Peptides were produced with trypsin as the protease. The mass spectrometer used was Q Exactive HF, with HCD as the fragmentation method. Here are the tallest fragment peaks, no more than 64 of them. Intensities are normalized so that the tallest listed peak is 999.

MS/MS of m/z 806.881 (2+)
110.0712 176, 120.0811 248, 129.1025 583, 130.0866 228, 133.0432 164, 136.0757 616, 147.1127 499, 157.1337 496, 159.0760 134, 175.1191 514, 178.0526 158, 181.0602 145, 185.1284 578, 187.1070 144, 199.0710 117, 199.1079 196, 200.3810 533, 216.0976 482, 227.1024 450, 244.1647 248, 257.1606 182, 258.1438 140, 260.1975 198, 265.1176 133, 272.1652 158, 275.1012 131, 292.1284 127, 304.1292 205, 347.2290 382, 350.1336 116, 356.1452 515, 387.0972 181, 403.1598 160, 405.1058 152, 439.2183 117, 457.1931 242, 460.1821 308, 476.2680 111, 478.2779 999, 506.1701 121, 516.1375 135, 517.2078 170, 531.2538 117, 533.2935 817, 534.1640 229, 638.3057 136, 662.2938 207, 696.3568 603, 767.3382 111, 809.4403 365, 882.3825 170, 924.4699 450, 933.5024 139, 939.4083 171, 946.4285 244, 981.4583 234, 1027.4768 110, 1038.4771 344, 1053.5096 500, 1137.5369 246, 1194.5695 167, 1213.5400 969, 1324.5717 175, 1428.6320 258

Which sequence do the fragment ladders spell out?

The neutral mass of the precursor (m/z 806.881, 2+) is 1611.747 Da.

y series, read from the C-terminus, beginning at water plus a proton (19.018):
y1 147.1127: +128.0949 = K
y2 260.1975: +113.0848 = L/I
y3 347.2290: +87.0315 = S
y4 476.2680: +129.0390 = E
y5 533.2935: +57.0255 = G
y6 696.3568: +163.0633 = Y
y7 809.4403: +113.0835 = L/I
y8 924.4699: +115.0296 = D
y9 1053.5096: +129.0397 = E
y10 1213.5400: +160.0304 = C(+57.02)
y12 1428.6320: +215.0920 = possibly N + T, or Q + S
MH+ - last y ion: 184.12 = possibly A + L/I

Together the steps give [184.12 Da][215.0920 Da]C[+57.0215]EDLYGESLK, with each open stretch written as its mass. Leu and Ile weigh the same, so both are written L.

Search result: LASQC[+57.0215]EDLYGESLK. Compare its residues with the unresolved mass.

184.12: LA, 184.121 by calculation
215.0920: SQ, 215.091 by calculation
The peptide's calculated mass is 1611.745 Da.

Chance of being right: 0.99
Labelled peaks:
* 129.1025 = y1-18
* 130.0866 = y1-17
* 133.0432 = imm(C(cam))
* 136.0757 = imm(Y)
* 147.1127 = y1
* 157.1337 = a2
* 159.0760 = int AS
* 185.1284 = b2
* 216.0976 = int SQ
* 244.1647 = a3
* 260.1975 = y2
* 347.2290 = y3
* 350.1336 = int YGE
* 387.0972 = int C[+57.0215]ED-18
* 405.1058 = int C[+57.0215]ED
* 476.2680 = y4
* 533.2935 = y5
* 662.2938 = y11-18(2+)
* 696.3568 = y6
* 809.4403 = y7
* 924.4699 = y8
* 1053.5096 = y9
* 1213.5400 = y10
* 1324.5717 = y11-17
* 1428.6320 = y12